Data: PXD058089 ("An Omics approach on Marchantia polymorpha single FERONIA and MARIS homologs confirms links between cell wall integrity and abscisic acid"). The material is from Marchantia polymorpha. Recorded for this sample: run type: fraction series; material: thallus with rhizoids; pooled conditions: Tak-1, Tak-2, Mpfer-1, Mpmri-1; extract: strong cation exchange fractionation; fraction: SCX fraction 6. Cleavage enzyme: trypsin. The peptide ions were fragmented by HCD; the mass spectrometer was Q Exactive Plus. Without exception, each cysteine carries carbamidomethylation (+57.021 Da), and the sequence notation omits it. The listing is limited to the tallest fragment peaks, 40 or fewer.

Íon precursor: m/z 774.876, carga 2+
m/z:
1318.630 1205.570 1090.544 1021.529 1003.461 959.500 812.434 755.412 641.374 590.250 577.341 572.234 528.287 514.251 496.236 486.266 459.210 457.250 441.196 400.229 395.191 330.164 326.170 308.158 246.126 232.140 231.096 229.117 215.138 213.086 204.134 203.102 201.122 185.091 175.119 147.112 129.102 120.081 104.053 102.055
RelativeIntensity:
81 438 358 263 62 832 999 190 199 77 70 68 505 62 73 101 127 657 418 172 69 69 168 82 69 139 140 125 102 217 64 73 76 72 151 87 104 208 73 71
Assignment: ETLDMFGNLAGPAGR, confident
Mods: none; Share of listed intensity explained: 85%; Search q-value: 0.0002; Order taken from the database: E1-T2, P12-A13
Assigned peaks: 812.434 -> y9+, 959.500 -> y10+, 457.250 -> y5+, 528.287 -> y6+, 1205.570 -> y12+, 441.196 -> b4-H2O+, 1090.544 -> y11+, 213.086 -> b2-H2O+, 120.081 -> immonium F, 641.374 -> y7+, 755.412 -> y8+, 400.229 -> y4+, 326.170 -> b3-H2O+, 175.119 -> y1+, 231.096 -> b2+, 232.140 -> y2+, 459.210 -> b4+, 229.117 -> int(LD), 215.138 -> int(TL), 590.250 -> b5+, 201.122 -> int(LD-CO), 104.053 -> immonium M, 203.102 -> a2+, 102.055 -> a1+, 330.164 -> int(TLD), 572.234 -> b5-H2O+, 1003.461 -> b9-H2O+